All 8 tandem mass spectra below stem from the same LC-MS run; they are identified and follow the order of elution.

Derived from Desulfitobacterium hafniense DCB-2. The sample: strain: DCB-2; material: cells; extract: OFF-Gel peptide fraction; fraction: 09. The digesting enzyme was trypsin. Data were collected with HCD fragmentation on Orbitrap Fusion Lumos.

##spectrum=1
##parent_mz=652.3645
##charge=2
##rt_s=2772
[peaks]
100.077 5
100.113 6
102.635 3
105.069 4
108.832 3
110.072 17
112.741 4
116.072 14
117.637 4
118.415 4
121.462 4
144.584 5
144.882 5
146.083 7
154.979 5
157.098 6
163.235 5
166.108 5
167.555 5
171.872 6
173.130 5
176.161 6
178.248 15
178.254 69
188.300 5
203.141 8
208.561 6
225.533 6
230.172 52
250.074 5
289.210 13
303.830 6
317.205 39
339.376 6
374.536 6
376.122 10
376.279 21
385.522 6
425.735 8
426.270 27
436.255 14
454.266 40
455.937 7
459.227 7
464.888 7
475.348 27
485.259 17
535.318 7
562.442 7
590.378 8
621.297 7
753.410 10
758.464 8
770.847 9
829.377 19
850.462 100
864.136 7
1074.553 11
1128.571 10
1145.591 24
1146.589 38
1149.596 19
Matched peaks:
mz,ion
376.279,y1
475.348,y2
590.378,y3
753.410,y4
850.462,y5
425.735,y5++
317.205,b1
454.266,b2
829.377,b5
485.259,y6-H2O++
436.255,b2-H2O
289.210,a1
426.270,a2
376.122,PM(+31.99)D internal
110.072,Imm-H
230.172,cleaved tag
What it could be:
1) (+229.16)-SHPM(+31.99)DVK(+229.16), probability 90%
Mass error: +10.5 ppm | Explained intensity: 50% | Bond coverage: 6 of 6 | Organism: Desulfitobacterium hafniense | Stretches of unproven order: none

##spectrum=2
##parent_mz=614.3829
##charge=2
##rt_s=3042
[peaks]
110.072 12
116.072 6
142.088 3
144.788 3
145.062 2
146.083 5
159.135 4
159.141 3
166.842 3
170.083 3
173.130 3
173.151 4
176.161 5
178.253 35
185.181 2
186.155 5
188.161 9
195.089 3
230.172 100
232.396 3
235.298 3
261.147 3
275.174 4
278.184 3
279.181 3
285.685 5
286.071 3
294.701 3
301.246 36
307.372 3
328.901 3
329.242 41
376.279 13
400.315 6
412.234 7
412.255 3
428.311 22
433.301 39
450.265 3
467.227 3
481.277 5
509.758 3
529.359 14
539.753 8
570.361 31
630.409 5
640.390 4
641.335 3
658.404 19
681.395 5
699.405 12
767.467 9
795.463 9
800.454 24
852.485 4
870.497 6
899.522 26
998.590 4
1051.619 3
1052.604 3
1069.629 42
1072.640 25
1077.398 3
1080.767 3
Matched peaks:
mz,ion
376.279,y1
433.301,y2
570.361,y3
699.405,y4
800.454,y5
899.522,y6
450.265,y6++
329.242,b1
428.311,b2
529.359,b3
658.404,b4
795.463,b5
852.485,b6
681.395,y4-H2O
640.390,b4-H2O
301.246,a1
400.315,a2
630.409,a4
767.467,a5
195.089,HG internal
467.227,VTEH internal
110.072,Imm-H
230.172,cleaved tag
What it could be:
1) (+229.16)-VVTEHGK(+229.16), probability 99%
Mass error: +10.1 ppm | Explained intensity: 64% | Bond coverage: 6 of 6 | Organism: Desulfitobacterium hafniense | Stretches of unproven order: none

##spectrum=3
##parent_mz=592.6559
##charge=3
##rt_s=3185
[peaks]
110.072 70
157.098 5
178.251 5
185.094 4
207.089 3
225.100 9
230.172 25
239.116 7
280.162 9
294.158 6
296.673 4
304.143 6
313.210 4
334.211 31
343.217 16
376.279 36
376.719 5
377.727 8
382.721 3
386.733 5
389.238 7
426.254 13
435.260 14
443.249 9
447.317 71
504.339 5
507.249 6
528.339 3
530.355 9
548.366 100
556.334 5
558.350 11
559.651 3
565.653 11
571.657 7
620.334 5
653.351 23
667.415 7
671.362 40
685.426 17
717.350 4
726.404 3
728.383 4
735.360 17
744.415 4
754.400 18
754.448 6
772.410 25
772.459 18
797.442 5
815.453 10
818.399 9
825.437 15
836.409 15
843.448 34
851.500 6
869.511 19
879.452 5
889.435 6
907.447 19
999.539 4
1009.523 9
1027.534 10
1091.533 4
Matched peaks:
mz,ion
376.279,y1
447.317,y2
548.366,y3
685.426,y4
343.217,y4++
772.459,y5
386.733,y5++
869.511,y6
435.260,y6++
507.249,b2
620.334,b3
735.360,b4
836.409,b5
907.447,b6
1091.533,b8
530.355,y3-H2O
667.415,y4-H2O
334.211,y4-H2O++
754.448,y5-H2O
377.727,y5-H2O++
851.500,y6-H2O
426.254,y6-H2O++
717.350,b4-H2O
818.399,b5-H2O
889.435,b6-H2O
879.452,a6
157.098,PS-CO internal
185.094,PS internal
207.089,SH-H2O internal
225.100,SH internal
239.116,HT internal
110.072,Imm-H
230.172,cleaved tag
What it could be:
1) (+229.16)-M(+31.99)NIDTAPSHTAK(+229.16), probability 90%
Mass error: +9.5 ppm | Explained intensity: 66% | Bond coverage: 10 of 11 | Organism: Desulfitobacterium hafniense | Stretches of unproven order: M1-N2

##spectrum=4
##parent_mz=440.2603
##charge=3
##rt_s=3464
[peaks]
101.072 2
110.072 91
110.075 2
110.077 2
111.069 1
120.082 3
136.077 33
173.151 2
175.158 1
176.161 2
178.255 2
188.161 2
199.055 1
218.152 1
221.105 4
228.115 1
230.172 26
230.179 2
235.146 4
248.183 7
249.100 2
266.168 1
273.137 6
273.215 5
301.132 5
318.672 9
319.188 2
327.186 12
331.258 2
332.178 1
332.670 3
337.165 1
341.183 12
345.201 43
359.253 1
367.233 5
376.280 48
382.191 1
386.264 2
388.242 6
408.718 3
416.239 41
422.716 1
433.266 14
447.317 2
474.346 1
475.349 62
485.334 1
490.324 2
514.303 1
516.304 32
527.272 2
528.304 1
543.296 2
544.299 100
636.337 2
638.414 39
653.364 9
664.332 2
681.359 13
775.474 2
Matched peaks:
mz,ion
376.280,y1
475.349,y2
638.414,y3
775.474,y4
388.242,y4++
345.201,b1
416.239,b2
544.299,b3
681.359,b4
341.183,b4++
422.716,b5++
359.253,y1-NH3
527.272,b3-NH3
664.332,b4-NH3
332.178,b4-H2O++
332.670,b4-NH3++
516.304,a3
653.364,a4
273.137,HY-CO internal
301.132,HY internal
337.165,AQH internal
101.072,Imm-Q
110.072,Imm-H
136.077,Imm-Y
230.172,cleaved tag
What it could be:
1) (+229.16)-N(+0.98)AQHYVK(+229.16), probability 99%
Mass error: +10.9 ppm | Explained intensity: 84% | Bond coverage: 6 of 6 | Organism: Desulfitobacterium hafniense | Stretches of unproven order: none

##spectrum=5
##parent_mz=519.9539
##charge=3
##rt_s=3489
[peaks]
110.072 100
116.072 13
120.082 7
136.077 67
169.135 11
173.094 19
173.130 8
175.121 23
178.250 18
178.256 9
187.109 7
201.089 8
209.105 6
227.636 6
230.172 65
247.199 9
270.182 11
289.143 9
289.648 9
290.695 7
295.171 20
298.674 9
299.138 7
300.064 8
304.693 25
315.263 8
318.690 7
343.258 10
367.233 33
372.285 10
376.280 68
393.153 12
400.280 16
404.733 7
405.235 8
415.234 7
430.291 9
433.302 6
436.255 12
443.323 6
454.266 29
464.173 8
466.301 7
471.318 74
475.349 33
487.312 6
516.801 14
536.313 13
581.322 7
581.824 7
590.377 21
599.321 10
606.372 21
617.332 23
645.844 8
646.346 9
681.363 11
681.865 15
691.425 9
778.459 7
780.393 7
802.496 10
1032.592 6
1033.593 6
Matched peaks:
mz,ion
376.280,y1
475.349,y2
590.377,y3
691.425,y4
778.459,y5
367.233,b1
454.266,b2
227.636,b2++
617.332,b3
780.393,b4
436.255,b2-H2O
599.321,b3-H2O
110.072,Imm-H
136.077,Imm-Y
230.172,cleaved tag
What it could be:
1) (+229.16)-HSYYSTDVK(+229.16), probability 99%
Mass error: +10.1 ppm | Explained intensity: 46% | Bond coverage: 8 of 8 | Organism: Desulfitobacterium hafniense | Stretches of unproven order: none

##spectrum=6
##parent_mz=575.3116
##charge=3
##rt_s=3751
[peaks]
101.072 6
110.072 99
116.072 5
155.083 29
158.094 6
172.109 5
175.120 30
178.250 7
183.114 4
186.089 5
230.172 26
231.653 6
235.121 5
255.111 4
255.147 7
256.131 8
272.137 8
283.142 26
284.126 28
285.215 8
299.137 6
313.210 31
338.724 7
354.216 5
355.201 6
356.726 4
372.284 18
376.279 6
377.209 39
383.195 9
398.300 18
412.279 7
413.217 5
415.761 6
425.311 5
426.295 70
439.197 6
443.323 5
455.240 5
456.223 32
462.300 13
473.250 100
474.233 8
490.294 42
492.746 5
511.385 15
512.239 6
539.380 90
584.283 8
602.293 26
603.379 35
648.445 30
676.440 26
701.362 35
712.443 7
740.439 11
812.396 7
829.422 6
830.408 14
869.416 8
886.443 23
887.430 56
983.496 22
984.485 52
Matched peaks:
mz,ion
175.120,y1
473.250,y4
602.293,y5
701.362,y6
830.408,y7
887.430,y8
984.485,y9
492.746,y9++
377.209,b1
490.294,b2
603.379,b3
740.439,b4
158.094,y1-NH3
272.137,y2-NH3
455.240,y4-H2O
456.223,y4-NH3
584.283,y5-H2O
812.396,y7-H2O
869.416,y8-H2O
426.295,b2-CH4SO
539.380,b3-CH4SO
676.440,b4-CH4SO
462.300,a2
712.443,a4
155.083,PG internal
235.121,HP internal
284.126,PGQ(+0.98) internal
299.137,PSN internal
383.195,PGQ(+0.98)V internal
512.239,PGQ(+0.98)VE internal
110.072,Imm-H
230.172,cleaved tag
What it could be:
1) (+229.16)-M(+15.99)IIHPGQ(+0.98)VEPSNR, probability 95%
Mass error: +11.8 ppm | Explained intensity: 74% | Bond coverage: 10 of 12 | Organism: Desulfitobacterium hafniense | Stretches of unproven order: P10-N12

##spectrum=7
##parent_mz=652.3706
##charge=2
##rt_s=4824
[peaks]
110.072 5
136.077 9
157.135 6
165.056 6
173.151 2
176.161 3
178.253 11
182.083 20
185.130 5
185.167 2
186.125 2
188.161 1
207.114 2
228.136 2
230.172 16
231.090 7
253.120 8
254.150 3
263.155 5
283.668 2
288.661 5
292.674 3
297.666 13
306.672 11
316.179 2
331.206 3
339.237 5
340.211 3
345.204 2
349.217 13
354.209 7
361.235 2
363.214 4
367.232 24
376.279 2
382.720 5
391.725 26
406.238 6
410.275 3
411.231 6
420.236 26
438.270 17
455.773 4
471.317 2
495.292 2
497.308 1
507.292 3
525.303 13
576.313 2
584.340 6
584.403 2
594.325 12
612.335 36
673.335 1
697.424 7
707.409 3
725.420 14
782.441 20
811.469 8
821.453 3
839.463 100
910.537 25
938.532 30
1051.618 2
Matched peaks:
mz,ion
182.083,y1
253.120,y2
367.232,b1
438.270,b2
525.303,b3
612.335,b4
725.420,b5
363.214,b5++
782.441,b6
391.725,b6++
839.463,b7
420.236,b7++
938.532,b8
1051.618,b9
507.292,b3-H2O
594.325,b4-H2O
707.409,b5-H2O
354.209,b5-H2O++
382.720,b6-H2O++
821.453,b7-H2O
411.231,b7-H2O++
339.237,a1
410.275,a2
497.308,a3
584.340,a4
697.424,a5
811.469,a7
910.537,a8
157.135,IA-CO internal
185.130,IA internal
228.136,LGG internal
110.072,Imm-H
136.077,Imm-Y
230.172,cleaved tag
What it could be:
1) (+229.16)-HASSLGGVIAY, probability 99%
Mass error: +10.1 ppm | Explained intensity: 80% | Bond coverage: 10 of 10 | Organism: Desulfitobacterium hafniense | Stretches of unproven order: none

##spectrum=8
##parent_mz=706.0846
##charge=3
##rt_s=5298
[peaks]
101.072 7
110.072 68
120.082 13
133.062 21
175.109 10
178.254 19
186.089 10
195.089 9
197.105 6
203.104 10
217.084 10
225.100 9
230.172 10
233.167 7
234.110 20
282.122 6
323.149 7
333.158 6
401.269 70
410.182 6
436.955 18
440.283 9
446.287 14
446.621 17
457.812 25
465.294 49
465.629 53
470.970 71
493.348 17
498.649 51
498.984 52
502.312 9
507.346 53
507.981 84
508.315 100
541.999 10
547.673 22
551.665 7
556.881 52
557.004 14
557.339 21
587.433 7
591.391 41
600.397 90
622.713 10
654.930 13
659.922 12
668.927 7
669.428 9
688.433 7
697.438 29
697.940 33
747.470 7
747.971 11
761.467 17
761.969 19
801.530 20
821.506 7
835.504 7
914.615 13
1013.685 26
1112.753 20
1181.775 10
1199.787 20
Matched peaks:
mz,ion
133.062,y1
234.110,y2
587.433,b1
801.530,b3
401.269,b3++
914.615,b4
457.812,b4++
1013.685,b5
507.346,b5++
1112.753,b6
556.881,b6++
1199.787,b7
600.397,b7++
668.927,b8++
697.438,b9++
761.467,b10++
217.084,y2-NH3
1181.775,b7-H2O
591.391,b7-H2O++
659.922,b8-H2O++
688.433,b9-H2O++
175.109,TT-CO internal
186.089,GQ internal
195.089,HG internal
197.105,SH-CO internal
203.104,TT internal
225.100,SH internal
282.122,SHG internal
323.149,HGQ internal
333.158,GQF internal
410.182,SHGQ internal
101.072,Imm-Q
110.072,Imm-H
120.082,Imm-F
230.172,cleaved tag
669.428,b8++ iso1
697.940,b9++ iso1
761.969,b10++ iso1
What it could be:
1) (+229.16)-K(+229.16)VDLVVSHGQFLTTN, probability 99%
Mass error: +10.7 ppm | Explained intensity: 53% | Bond coverage: 11 of 14 | Stretches of unproven order: V2-D3, F11-T13